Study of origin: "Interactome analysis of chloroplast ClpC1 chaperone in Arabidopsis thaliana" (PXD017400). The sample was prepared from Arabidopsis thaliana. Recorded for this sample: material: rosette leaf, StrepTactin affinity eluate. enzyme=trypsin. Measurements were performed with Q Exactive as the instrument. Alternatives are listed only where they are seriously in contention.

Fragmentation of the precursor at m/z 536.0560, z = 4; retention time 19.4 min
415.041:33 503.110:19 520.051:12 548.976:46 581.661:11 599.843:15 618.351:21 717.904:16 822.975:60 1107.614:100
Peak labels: y10 (1107.614); y11^2 +K (618.351); y13^2 +AQ (717.904); y15^2 +PI (822.975); y15^3 (548.976)
Best match: TIAPNPIAQKPAAYRPPHAK [low]
Measured neutral mass: 2140.195 Da